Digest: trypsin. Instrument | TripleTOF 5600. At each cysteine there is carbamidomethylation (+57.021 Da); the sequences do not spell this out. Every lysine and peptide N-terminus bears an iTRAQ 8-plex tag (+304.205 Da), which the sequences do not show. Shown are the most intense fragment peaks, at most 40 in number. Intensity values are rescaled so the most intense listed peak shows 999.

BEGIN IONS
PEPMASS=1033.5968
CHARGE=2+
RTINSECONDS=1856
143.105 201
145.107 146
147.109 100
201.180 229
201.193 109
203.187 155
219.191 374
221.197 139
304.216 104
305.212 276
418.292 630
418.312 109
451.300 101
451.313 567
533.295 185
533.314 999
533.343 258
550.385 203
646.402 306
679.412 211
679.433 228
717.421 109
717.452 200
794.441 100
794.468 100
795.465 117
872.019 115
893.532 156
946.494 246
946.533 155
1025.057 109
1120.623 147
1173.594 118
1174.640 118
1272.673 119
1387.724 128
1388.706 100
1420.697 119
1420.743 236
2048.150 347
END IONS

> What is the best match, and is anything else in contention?
IDIANDNLVDEVK
Confidence: 0.99

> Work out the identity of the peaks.
451.313	y1
550.385	y2
679.433	y3
794.468	y4
893.532	y5
1120.623	y7
1420.743	y10
418.292	b1
533.314	b2
646.402	b3
717.452	b4
946.533	b6
1387.724	b10
1025.057	parent-NH3²⁺
305.212	cleaved tag

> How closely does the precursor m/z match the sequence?
The m/z should be 1033.5831 in theory, so the error is +13.2 ppm.

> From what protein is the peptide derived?
proline--tRNA ligase (Ahy_B06g080798, A0A444YJ19), residues 417 to 429 (other genes whose proteins hold it: 1).

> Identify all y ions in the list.
y1, y2, y3, y4, y5, y7 and y10.